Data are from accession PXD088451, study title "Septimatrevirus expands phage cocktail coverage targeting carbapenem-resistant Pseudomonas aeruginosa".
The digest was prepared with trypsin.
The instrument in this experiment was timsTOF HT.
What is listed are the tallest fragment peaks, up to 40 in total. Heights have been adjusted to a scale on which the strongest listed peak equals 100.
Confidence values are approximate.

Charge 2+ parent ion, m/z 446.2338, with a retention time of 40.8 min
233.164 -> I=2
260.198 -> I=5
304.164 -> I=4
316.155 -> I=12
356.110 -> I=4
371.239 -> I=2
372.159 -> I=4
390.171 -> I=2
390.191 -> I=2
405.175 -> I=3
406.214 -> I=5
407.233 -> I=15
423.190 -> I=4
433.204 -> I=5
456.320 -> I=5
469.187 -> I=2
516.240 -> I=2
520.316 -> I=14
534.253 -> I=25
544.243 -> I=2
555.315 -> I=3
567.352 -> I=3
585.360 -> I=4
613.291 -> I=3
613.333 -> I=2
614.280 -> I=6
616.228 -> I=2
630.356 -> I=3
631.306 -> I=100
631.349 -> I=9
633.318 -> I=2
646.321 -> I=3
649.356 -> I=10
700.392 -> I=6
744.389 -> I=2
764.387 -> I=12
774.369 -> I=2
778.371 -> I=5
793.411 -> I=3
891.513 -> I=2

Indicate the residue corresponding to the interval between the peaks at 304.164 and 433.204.
Subtraction gives 129.040, which matches the residue mass of glutamate (E) (129.043).

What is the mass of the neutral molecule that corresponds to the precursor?
By the relation M = (m/z − 1.00728) × 2, M is 890.453 Da.

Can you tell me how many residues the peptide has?
7 residues in total.

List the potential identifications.
LFPTEER
Match probability: 99%
Could also be: nothing close

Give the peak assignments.
631.306 [y5] | 534.253 [y4] | 316.155 [y5++] | 614.280 [y5-NH3] | 433.204 [y3] | 778.371 [y6] | 304.164 [y2] | 613.291 [y5-H2O] | 233.164 [a2] | 516.240 [y4-H2O]